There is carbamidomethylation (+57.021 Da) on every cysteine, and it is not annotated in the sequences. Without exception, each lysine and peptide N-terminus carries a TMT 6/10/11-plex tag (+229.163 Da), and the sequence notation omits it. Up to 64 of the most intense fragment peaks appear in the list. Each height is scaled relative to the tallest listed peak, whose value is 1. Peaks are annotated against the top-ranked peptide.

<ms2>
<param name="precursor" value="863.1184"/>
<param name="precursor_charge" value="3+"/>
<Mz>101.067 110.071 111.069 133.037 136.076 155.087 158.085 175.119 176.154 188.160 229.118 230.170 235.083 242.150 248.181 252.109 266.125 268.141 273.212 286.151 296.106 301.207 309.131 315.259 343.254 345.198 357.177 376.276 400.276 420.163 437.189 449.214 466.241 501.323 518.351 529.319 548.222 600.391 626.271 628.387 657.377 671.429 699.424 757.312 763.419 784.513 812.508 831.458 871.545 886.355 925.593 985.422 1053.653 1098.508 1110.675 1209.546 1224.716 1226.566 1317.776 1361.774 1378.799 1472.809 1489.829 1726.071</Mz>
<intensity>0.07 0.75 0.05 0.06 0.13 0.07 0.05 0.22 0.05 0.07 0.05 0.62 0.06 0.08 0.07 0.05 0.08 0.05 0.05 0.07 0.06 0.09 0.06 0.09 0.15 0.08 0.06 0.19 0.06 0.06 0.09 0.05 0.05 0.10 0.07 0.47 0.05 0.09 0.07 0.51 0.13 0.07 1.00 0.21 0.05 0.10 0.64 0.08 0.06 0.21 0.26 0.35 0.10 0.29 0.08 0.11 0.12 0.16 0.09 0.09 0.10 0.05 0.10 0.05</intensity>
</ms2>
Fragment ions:
* 175.119 = y1
* 466.241 = y3
* 626.271 = y4
* 757.312 = y5
* 886.355 = y6
* 985.422 = y7
* 1098.508 = y8
* 1226.566 = y9
* 343.254 = b1
* 400.276 = b2
* 529.319 = b3
* 628.387 = b4
* 699.424 = b5
* 812.508 = b6
* 925.593 = b7
* 1053.653 = b8
* 1110.675 = b9
* 1224.716 = b10
* 1361.774 = b11
* 1489.829 = b12
* 286.151 = y2-NH3
* 449.214 = y3-NH3
* 1209.546 = y9-NH3
* 1472.809 = b12-NH3
* 315.259 = a1
* 501.323 = a3
* 600.391 = a4
* 671.429 = a5
* 784.513 = a6
* 229.118 = internal-EV
* 242.150 = internal-LQ
* 252.109 = internal-NH
* 266.125 = internal-HQ
* 309.131 = internal-GNH
* 357.177 = internal-GEVA
* 437.189 = internal-QGNH
* 110.071 = imm. H
* 136.076 = imm. Y
* 230.170 = intact tag
Interpretation: LGEVALLQGNHQIVEMCYQR - very high
Mods: only the fixed ones | Calculated mass: 2586.3250 Da | Explained intensity: 81% | Bond coverage: 18 of 19 | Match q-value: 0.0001 | Neutral mass: 2586.333 Da | Order not shown by the fragments: Y18-Q19

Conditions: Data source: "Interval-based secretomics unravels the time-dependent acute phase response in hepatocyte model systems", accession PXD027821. In terms of species, the sample is from Homo sapiens. The study measures time-resolved protein secretion of the hepatocyte cell lines HepG2 and HepaRG after acute-phase stimulation with IL1b or IL6, using short serum-free collection windows over several days. It also tests ADAM and matrix metalloprotease inhibitors, such as TAPI-0, for their effect on cell surface shedding. Samples were multiplexed with TMT labels. Conditions of this sample: material: secretome (cell culture supernatant). Digest: trypsin. MS instrument: Q Exactive.